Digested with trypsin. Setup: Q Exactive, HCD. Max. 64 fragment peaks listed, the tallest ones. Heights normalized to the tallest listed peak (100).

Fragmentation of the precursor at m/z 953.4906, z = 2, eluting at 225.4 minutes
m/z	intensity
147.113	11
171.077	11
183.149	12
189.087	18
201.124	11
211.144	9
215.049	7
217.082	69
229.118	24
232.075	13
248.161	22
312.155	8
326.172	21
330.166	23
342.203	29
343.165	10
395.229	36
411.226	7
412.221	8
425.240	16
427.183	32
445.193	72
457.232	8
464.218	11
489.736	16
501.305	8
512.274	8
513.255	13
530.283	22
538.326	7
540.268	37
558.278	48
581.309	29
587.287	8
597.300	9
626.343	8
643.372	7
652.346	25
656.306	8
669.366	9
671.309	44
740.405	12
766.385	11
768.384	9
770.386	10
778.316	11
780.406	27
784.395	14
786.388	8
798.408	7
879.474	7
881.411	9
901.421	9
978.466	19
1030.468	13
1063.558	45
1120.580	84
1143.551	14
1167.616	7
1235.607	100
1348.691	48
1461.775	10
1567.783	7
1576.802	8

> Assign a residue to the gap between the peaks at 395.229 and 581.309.
The residue matching the gap of 186.080 is tryptophan (W), residue mass 186.079.

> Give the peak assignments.
147.11 y1 | 189.09 a2 | 201.12 int. LD-CO | 217.08 b2 | 229.12 int. LD | 248.16 y2 | 312.16 b3-H2O | 330.17 b3 | 342.20 int. LDL | 395.23 y3 | 412.22 int. PSVQ | 427.18 b4-H2O | 445.19 b4 | 457.23 int. DLLD | 530.28 a5 | 540.27 b5-H2O | 558.28 b5 | 581.31 y4 | 652.35 y5 | 768.38 b7-H2O | 780.41 y6 | 786.39 b7 | 879.47 y7 | 1063.56 y9 | 1120.58 y10 | 1235.61 y11 | 1348.69 y12 | 1461.78 y13 | 1576.80 y14

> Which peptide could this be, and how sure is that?
SELDLLDGPSVQAWFTK 0.90

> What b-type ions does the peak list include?
b2, b3, b4, b5 and b7.

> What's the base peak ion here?
The signal at m/z 1235.607 corresponds to y11, namely the last 11 residues (DGPSVQAWFTK), charge 1+.

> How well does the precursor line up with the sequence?
Calc. m/z 953.4833, error +7.7 ppm.

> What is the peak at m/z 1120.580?
You are looking at y10 at m/z 1120.580, which corresponds to the last 10 residues (GPSVQAWFTK), charge 1+.